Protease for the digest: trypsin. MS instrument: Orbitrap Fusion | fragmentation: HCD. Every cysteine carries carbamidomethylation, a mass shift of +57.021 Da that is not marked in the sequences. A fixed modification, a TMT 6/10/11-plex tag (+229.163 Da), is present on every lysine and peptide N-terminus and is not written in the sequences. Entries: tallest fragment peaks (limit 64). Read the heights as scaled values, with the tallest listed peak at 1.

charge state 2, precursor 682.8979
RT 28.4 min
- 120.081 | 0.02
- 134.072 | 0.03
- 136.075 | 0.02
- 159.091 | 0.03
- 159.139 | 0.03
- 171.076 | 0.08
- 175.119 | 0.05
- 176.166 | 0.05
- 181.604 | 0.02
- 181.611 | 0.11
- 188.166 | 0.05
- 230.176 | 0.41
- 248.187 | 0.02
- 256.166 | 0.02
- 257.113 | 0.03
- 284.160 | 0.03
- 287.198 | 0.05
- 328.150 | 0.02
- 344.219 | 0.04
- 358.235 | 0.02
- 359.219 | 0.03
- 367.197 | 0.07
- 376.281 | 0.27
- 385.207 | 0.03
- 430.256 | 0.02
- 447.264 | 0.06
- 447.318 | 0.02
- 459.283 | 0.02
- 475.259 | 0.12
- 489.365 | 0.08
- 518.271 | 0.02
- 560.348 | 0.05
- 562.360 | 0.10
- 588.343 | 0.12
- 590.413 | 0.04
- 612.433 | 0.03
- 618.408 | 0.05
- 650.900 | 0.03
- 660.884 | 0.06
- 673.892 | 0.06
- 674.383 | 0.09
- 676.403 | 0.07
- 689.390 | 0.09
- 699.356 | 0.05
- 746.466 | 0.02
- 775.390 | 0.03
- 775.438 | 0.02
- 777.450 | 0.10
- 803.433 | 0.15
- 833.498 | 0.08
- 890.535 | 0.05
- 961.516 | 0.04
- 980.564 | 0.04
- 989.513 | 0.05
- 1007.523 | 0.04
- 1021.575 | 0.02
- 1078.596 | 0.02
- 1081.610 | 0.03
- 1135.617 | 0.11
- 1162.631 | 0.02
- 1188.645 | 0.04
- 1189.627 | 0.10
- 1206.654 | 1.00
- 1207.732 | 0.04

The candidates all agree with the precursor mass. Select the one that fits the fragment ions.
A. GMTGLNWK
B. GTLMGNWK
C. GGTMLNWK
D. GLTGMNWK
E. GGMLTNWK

Selected: E, GGMLTNWK. Matched b and y fragment ions: 7 for A, 7 for B, 9 for C, 7 for D and 13 for E.

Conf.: 99%
Explained peaks: [(376.28, "y1"), (562.36, "y2"), (676.40, "y3"), (777.45, "y4"), (890.54, "y5"), (1021.58, "y6"), (1078.60, "y7"), (287.20, "b1"), (344.22, "b2"), (475.26, "b3"), (588.34, "b4"), (689.39, "b5"), (803.43, "b6"), (989.51, "b7"), (447.26, "a3"), (560.35, "a4"), (775.44, "a6"), (961.52, "a7"), (673.89, "parent-H2O²⁺"), (674.38, "parent-NH3²⁺"), (159.09, "imm W")]